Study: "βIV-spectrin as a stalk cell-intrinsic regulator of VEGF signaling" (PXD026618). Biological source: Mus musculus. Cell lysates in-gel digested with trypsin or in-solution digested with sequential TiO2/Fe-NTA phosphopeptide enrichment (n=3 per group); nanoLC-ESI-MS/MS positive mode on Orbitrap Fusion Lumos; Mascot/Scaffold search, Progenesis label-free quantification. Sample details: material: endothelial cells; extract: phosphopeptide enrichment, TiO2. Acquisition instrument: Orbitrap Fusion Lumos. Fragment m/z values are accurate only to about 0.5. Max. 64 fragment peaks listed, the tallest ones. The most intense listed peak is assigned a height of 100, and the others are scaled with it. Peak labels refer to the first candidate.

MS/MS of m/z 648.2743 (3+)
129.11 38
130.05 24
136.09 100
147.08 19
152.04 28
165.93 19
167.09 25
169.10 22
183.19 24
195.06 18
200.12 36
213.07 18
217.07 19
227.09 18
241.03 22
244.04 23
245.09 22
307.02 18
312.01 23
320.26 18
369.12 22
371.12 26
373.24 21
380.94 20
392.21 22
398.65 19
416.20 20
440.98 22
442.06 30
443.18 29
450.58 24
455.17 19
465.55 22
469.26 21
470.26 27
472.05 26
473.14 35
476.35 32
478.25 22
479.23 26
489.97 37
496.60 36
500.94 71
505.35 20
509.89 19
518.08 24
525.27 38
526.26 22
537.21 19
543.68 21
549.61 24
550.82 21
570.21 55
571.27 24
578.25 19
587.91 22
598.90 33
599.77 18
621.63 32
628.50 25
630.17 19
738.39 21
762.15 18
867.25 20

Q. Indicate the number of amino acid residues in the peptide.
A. 17 amino acid residues.

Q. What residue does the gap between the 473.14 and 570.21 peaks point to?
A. Spacing 97.07 -> proline (P), residue mass 97.05.

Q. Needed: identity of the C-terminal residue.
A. K, that is, lysine.

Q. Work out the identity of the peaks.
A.
- 129.11: y1-H2O
- 136.09: imm(Y)
- 147.08: y1
- 200.12: b2
- 455.17: y4-H2O
- 473.14: y4
- 489.97: b9 2+
- 570.21: y5
- 571.27: y5 13C
- 738.39: y7-H3PO4

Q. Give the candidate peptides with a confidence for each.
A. AQENYEGGEEVS(ph)PPQTK, probability 99%

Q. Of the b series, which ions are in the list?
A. b2 and b9.

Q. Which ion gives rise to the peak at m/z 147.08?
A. The peak at m/z 147.08 is assigned to y1, which represents the last residue (K), charge 1+.